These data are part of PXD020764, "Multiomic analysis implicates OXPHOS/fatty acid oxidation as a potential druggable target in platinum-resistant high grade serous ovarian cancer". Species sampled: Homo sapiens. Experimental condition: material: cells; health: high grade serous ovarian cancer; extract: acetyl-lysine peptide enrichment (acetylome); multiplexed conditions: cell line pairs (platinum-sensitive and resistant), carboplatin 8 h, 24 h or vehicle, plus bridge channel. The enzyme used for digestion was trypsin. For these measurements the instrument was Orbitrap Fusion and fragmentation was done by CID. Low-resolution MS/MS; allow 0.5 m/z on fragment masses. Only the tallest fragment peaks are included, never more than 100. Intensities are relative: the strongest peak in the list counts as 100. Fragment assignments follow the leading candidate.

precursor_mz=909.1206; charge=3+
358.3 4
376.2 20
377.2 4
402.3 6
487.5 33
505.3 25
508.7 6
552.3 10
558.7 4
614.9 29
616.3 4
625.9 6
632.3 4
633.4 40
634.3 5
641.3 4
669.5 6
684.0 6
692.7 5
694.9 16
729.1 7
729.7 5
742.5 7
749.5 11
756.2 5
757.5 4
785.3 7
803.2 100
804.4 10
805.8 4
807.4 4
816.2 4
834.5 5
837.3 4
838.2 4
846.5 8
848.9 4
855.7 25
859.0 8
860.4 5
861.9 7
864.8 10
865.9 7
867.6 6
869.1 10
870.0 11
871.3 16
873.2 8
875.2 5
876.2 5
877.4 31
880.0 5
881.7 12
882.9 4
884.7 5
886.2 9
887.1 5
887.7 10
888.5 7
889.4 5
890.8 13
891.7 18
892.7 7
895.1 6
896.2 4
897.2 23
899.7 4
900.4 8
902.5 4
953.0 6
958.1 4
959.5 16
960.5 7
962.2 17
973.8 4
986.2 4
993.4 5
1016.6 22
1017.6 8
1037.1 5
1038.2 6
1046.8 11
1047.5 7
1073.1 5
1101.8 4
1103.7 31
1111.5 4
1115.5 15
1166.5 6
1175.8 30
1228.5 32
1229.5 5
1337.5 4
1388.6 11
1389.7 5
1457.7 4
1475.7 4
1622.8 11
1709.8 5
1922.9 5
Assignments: 376.2 y1; 505.3 y2; 633.4 y3; 402.3 y4++; 902.5 y5; 959.5 y6; 1016.6 y7; 1103.7 y8; 552.3 y8++; 625.9 y9++; 669.5 y10++; 749.5 y11++; 641.3 b4; 742.5 b5; 1115.5 b8; 1228.5 b9; 614.9 b9++; 1388.6 b10; 694.9 b10++; 1475.7 b11; 1622.8 b12; 1709.8 b13; 855.7 b13++; 1922.9 b16; 962.2 b16++; 1046.8 b17++; 1457.7 b11-H2O; 803.2 b12-H2O++; 846.5 b13-H2O++; 953.0 b16-H2O++; 1175.8 b19++ or y19-H2O++; 377.2 y1 isotope; 634.3 y3 isotope; 960.5 y6 isotope; 1017.6 y7 isotope; 1229.5 b9 isotope; 1389.7 b10 isotope
Peptide call: [+229.1629]-QEPGTEDEIC[+57.0215]SFSGGVK[+42.0106]QEK[+229.1629]
Confidence: confident, 99%
Lower-ranked matches: none close
Calculated monoisotopic mass: 2724.3318 Da; Source protein: E3 ubiquitin-protein ligase TRIM33 (TRIM33, Q9UPN9); Position in protein: 777-796; Organism: Homo sapiens; Measured neutral mass: 2724.340 Da